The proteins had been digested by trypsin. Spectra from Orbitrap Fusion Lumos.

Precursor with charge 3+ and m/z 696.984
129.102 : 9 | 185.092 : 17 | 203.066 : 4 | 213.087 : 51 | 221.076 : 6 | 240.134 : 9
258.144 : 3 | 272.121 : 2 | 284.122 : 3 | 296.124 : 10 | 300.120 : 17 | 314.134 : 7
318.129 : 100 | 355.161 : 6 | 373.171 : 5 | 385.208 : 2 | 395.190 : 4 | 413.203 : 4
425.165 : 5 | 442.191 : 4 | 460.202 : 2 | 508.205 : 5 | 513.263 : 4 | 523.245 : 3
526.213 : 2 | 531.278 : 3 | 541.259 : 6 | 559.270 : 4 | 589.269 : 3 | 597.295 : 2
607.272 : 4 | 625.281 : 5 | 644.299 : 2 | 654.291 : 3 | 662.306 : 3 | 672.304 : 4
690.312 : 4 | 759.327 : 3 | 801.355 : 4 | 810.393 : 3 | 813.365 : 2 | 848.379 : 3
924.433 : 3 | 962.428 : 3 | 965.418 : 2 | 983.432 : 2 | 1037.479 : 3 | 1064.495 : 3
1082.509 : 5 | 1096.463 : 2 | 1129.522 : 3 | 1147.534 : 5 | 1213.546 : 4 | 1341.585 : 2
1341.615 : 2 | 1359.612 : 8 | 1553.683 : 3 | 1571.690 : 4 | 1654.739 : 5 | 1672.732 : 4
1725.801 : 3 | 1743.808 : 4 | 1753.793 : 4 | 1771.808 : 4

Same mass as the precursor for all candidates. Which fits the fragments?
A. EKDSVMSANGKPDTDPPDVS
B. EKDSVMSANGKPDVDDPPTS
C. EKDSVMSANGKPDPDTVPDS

Answer: C

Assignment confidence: 0.99
Peak labels: int(PD-CO) at 185.092, y2-H2O at 203.066, int(PD) at 213.087, y2 at 221.076, b2-H2O at 240.134, b2 at 258.144, int(PDT-H2O) at 296.124, y3-H2O at 300.120, int(PDT) at 314.134, y3 at 318.129, b3-H2O at 355.161, b3 at 373.171, int(PDTV) at 413.203, int(PDPD) at 425.165, b4-H2O at 442.191, b4 at 460.202, int(PDPDT) at 526.213, a5 at 531.278, b5-H2O at 541.259, b5 at 559.270, int(PDPDTV) at 625.281, b6-H2O at 672.304, b6 at 690.312, b7-H2O at 759.327, b8 at 848.379, b9 at 962.428, b19-H2O²⁺ at 983.432, b11-H2O at 1129.522, b11 at 1147.534, b13-H2O at 1341.615, b13 at 1359.612, b15-H2O at 1553.683, b15 at 1571.690, b16-H2O at 1654.739, b16 at 1672.732, a17 at 1743.808, b17-H2O at 1753.793, b17 at 1771.808